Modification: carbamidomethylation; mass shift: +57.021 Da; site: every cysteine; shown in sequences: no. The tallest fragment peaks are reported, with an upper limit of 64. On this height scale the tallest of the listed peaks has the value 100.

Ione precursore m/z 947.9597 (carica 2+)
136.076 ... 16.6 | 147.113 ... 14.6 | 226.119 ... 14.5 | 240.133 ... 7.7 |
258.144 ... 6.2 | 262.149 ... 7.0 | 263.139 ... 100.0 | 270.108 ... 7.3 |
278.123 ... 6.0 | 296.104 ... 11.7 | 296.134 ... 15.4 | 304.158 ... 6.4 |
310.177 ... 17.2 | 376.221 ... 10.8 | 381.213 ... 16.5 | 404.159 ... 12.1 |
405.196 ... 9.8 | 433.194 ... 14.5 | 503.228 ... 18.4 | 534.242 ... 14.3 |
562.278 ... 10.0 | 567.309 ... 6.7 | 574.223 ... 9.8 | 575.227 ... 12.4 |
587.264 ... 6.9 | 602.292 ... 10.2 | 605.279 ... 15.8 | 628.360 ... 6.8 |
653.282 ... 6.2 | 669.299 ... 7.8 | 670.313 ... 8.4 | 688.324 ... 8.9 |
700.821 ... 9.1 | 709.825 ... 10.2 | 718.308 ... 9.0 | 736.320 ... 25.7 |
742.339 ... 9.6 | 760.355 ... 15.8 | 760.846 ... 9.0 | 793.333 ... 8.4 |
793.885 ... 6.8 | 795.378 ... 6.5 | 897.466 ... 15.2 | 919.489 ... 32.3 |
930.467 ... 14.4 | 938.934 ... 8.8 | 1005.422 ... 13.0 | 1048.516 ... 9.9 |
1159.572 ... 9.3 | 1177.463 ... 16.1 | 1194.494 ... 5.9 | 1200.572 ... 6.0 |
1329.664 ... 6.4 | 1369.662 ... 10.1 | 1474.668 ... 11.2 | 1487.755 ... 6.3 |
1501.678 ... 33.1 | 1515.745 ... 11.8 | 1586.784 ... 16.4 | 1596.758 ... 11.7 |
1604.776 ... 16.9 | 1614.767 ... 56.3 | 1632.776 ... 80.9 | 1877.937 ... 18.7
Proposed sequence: TGHHTAMGPDGDKLTLPF (confidence 0.99)
Elemental formula: C83H127N23O26S
Monoisotopic mass: 1893.9043 Da
Share of listed intensity explained: 52%
Precursor neutral mass: 1893.905 Da
Specificity: one end was not made by the enzyme
Fragment annotation:
- 263.139: y2
- 376.221: y3
- 296.134: b3
- 433.194: b4
- 534.242: b5
- 605.279: b6
- 736.320: b7
- 793.333: b8
- 1005.422: b10
- 1177.463: b12
- 653.282: b13(2+)
- 709.825: b14(2+)
- 760.355: b15(2+)
- 1632.776: b16
- 278.123: b3-H2O
- 587.264: b6-H2O
- 718.308: b7-H2O
- 700.821: b14-H2O(2+)
- 1501.678: b15-H2O
- 1614.767: b16-H2O
- 405.196: a4
- 1604.776: a16
- 270.108: internal GPD

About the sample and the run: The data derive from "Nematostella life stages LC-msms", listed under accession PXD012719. The biological material was derived from Nematostella vectensis. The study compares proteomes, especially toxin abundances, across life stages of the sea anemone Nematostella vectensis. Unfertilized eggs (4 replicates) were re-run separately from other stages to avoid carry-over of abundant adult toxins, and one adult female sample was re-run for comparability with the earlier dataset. Cleaved with trypsin. Instrument | Q Exactive. Note that fragments of known charge are reported as if singly charged.